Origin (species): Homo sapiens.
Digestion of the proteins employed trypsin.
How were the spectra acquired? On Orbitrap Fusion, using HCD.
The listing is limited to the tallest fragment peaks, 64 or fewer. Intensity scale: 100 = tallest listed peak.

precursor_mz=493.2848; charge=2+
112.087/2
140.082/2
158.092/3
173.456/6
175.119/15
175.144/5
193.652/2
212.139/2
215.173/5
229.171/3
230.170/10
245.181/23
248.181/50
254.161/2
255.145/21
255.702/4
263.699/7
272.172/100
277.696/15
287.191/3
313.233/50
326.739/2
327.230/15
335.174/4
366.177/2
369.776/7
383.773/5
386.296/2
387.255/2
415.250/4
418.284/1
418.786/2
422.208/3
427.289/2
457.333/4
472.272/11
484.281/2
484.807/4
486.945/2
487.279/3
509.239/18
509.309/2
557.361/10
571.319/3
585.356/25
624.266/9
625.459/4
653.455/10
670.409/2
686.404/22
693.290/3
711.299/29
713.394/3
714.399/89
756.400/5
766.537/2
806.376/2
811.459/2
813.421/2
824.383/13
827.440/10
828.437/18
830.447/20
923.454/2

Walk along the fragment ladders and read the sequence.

From precursor m/z 493.2848 and charge 2+, the neutral mass comes to 984.555 Da.

Here is the y series, read from the C-terminus and starting from water plus a proton (19.018):
y1 175.119: +156.101 = R
y2 272.172: +97.053 = P
y? 571.319: +299.147 = a gap that may be L/I + W (this step gives no order)
Going from the last y ion to the whole peptide (MH+): 414.24 = a gap that may be A + N, or G + Q, after taking off the terminal +229.16 (this step gives no order)

b ladder, starting at 1.007 for a proton, read from the N-terminus:
b1 287.191: +286.184 = G with the terminal +229.16
b2 415.250: +128.059 = Q
b3 472.272: +57.022 = G
b4 585.356: +113.084 = L/I
b5 714.399: +129.043 = E
b6 811.459: +97.060 = P
From the end of the b ladder to the whole peptide (MH+, less water): 156.09 = R

Answer: the peptide is (+229.16)-GQGLEPR, with calculated mass 984.556 Da. Telling L from I takes more than these masses.

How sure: 0.99
Matched peaks:
ion	m/z
R-NH3 immonium	112.087
y1-NH3	158.092
y1	175.119
cleaved tag	230.170
y2-H2O	254.161
y2-NH3	255.145
y2	272.172
b1	287.191
a2	387.255
b2	415.250
b3	472.272
p-H2O^2	484.281
a4	557.361
y5	571.319
b4	585.356
a5	686.404
b5	714.399
b6	811.459